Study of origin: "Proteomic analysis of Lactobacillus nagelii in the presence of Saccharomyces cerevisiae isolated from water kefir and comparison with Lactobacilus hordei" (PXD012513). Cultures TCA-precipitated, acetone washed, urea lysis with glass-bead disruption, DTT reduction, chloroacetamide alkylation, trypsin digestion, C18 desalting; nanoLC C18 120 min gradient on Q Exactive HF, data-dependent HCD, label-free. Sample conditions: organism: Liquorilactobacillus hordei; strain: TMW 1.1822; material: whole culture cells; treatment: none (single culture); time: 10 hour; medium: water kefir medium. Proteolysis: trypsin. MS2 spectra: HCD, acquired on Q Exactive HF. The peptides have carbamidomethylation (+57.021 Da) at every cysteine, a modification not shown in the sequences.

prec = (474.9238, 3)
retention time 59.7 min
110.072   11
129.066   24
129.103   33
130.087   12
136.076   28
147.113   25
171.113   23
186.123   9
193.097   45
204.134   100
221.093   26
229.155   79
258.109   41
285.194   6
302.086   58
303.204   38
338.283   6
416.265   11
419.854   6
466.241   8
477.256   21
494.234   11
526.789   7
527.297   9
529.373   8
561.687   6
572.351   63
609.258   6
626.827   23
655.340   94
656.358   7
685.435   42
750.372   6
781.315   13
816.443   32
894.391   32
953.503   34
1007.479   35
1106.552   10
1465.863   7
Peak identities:
147.113 → y1+ +K
204.134 → y2+ +G
303.204 → y3+ +V
529.373 → y5+ +IL
816.443 → y8+ +DGD
953.503 → y9+ +H
477.256 → y9++
526.789 → y10++ +V
626.827 → y12++ +AE
655.340 → y13++ +G
171.113 → b2+ +IG
894.391 → b9+
1007.479 → b10+ +I
129.103 → y1-H2O+
130.087 → y1-NH3+
186.123 → y2-H2O+
285.194 → y3-H2O+
129.066 → int. GA
258.109 → int. GAE
110.072 → imm. H
Possible peptides:
* IGAEVHDGDILVGK, 0.99
Mods: none | Residues the ladder does not order: A3-E4, D7-D9